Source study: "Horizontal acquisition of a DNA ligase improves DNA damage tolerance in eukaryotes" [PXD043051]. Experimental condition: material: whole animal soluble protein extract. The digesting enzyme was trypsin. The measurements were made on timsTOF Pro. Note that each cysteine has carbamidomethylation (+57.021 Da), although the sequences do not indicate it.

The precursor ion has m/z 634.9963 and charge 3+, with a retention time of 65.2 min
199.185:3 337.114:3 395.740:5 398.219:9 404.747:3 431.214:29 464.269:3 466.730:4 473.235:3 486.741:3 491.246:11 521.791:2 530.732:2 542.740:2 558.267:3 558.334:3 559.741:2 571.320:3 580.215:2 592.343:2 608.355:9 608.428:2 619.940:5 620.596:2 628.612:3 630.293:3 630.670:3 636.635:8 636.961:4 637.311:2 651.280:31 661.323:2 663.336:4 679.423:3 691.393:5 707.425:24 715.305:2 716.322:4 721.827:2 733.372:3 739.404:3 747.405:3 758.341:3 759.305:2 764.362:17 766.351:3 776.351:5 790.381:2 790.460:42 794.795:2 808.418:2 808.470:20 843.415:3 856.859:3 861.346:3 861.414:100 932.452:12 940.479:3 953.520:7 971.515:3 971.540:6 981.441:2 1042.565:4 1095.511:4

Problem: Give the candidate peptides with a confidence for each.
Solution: IHFPLVTYAPICSQEK
Posterior probability: 0.99

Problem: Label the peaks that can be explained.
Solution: 491.246 y4, 651.280 y5, 764.362 y6, 861.414 y7, 431.214 y7++, 932.452 y8, 466.730 y8++, 1095.511 y9, 398.219 b3, 608.355 b5, 707.425 b6, 808.470 b7, 971.540 b8, 1042.565 b9, 521.791 b9++, 473.235 y4-H2O, 790.460 b7-H2O, 395.740 b7-H2O++, 953.520 b8-H2O, 715.305 internal PICSQE

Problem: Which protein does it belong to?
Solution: Tubulin alpha chain (EDS130_LOCUS6603, A0A813VGC1, Adineta ricciae), residues 273 to 288 (shared; other genes: 1).

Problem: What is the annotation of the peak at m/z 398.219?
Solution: The peak at m/z 398.219 belongs to b3, i.e. the first 3 residues (IHF), charge 1+.

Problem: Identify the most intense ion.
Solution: What appears at m/z 861.414 is y7, namely the last 7 residues (PICSQEK), charge 1+.